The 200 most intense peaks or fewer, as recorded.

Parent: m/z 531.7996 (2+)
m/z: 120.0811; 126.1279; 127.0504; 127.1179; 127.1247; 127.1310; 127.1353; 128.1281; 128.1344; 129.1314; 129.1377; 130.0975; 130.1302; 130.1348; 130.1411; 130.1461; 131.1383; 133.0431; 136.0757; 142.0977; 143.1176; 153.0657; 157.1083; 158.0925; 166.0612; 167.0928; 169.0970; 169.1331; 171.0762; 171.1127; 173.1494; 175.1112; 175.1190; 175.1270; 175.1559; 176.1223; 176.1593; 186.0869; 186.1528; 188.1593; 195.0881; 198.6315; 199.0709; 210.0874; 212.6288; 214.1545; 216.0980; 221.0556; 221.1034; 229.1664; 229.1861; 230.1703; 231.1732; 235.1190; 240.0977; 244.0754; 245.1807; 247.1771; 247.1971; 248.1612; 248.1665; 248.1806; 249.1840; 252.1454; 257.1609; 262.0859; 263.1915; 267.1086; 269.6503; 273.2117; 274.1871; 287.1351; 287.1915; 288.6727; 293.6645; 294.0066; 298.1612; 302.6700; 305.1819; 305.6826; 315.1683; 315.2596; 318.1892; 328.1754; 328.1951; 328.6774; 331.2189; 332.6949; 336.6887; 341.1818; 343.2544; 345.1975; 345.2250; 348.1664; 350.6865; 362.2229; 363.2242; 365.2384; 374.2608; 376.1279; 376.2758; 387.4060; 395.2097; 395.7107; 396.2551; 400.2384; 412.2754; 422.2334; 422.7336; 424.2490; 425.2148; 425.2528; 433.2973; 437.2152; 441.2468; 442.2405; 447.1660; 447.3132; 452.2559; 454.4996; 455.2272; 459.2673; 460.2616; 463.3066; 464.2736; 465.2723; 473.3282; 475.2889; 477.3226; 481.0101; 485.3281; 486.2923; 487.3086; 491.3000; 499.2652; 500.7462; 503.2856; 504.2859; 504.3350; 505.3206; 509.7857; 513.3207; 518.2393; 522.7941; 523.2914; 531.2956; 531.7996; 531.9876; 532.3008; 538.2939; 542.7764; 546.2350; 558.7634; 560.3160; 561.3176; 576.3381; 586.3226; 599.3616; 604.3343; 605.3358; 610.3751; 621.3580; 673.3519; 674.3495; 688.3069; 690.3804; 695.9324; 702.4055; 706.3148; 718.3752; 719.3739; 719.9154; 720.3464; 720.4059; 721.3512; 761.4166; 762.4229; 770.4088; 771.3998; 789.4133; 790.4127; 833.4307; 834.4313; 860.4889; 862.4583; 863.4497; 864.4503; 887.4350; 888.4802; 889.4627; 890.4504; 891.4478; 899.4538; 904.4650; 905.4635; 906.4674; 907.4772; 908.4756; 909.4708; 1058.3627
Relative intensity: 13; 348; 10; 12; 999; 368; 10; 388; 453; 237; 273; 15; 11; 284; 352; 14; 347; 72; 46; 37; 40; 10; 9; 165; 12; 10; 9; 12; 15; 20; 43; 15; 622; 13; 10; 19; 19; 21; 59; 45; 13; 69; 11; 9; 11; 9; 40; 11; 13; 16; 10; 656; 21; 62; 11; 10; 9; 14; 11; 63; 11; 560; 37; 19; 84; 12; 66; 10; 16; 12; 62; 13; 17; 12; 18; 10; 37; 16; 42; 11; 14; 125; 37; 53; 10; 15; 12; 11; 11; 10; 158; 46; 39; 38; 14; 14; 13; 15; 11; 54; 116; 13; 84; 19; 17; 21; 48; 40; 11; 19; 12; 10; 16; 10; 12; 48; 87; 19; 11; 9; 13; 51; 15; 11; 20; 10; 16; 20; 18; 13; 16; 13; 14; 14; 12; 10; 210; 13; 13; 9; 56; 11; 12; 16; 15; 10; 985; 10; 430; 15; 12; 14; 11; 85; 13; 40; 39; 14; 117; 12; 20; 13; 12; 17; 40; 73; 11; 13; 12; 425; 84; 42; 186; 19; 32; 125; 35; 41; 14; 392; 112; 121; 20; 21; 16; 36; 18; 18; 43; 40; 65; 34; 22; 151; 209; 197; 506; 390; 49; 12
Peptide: (tmt)-LC(cam)TNAVR
How sure: 99%
Alternatives: nothing close
Matched intensity: 66%
Bonds covered: 6 of 6
Protein's organism: Homo sapiens
Ion assignments:
reporter 126.1279
reporter 127.1247
reporter 127.1310
reporter 127.1353
reporter 128.1281
reporter 128.1344
reporter 129.1314
reporter 129.1377
reporter 130.1302
reporter 130.1348
reporter 130.1411
reporter 130.1461
reporter 131.1383
immonium C(cam) 133.0431
y1-H2O+ 157.1083
y1-NH3+ 158.0925
y1+ 175.1190
y1+ isotope 176.1223
intact tag 230.1703
intact tag isotope 231.1732
y2-NH3+ 257.1609
y2+ 274.1871
int(TNA) 287.1351
a1+ 315.2596
y3-NH3+ 328.1951
b1+ 343.2544
y3+ 345.2250
int(C(cam)TN) 376.1279
y4-NH3+ 442.2405
int(C(cam)TNA) 447.1660
y4+ 459.2673
a2+ 475.2889
b2+ 503.2856
b2+ isotope 504.2859
precursor-H2O++ 522.7941
precursor-H2O++ isotope 523.2914
precursor++ 531.7996
precursor++ isotope 532.3008
y5+ 560.3160
y5+ isotope 561.3176
a3+ 576.3381
b3-H2O+ 586.3226
b3+ 604.3343
b3+ isotope 605.3358
a4+ 690.3804
b4+ 718.3752
b4+ isotope 719.3739
y6+ 720.3464
y6+ isotope 721.3512
a5+ 761.4166
a5+ isotope 762.4229
b5-H2O+ 771.3998
b5+ 789.4133
b5+ isotope 790.4127
a6+ 860.4889
b6+ 888.4802

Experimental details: The material is from Homo sapiens. The sample: material: lung tissue; clinical group: never-smoker lung adenocarcinoma without EGFR or ALK alteration; extract: tryptic peptides, high-pH reversed-phase fraction, global proteome; fraction: 1. Protein digestion was performed with trypsin. Setup: Q Exactive, HCD.